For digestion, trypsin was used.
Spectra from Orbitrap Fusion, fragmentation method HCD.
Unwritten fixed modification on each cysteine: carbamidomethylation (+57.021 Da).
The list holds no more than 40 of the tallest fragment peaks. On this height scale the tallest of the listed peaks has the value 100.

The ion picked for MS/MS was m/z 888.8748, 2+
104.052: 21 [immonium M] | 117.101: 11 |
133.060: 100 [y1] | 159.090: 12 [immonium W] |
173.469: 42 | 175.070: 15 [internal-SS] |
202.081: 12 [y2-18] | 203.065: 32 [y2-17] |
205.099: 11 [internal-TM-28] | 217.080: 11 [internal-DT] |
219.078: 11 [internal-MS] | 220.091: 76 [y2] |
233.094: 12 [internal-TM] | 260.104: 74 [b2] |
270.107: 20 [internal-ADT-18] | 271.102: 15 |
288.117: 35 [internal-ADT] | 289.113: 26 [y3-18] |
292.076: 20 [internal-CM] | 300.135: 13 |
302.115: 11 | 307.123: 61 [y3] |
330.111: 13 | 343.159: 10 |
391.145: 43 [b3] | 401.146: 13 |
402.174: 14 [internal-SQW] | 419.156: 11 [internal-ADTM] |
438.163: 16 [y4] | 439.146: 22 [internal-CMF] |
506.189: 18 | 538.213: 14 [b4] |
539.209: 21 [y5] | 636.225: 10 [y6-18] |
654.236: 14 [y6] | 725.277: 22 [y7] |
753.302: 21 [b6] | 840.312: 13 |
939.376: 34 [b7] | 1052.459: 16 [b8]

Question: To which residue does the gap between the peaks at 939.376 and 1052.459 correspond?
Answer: The observed gap, 113.083, agrees with the residue mass of leucine or isoleucine (L/I), 113.084.

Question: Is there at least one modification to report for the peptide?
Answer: None to report.

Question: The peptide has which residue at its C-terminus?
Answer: N = asparagine.

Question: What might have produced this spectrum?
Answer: VCMFSQWIADTMSSN, 0.99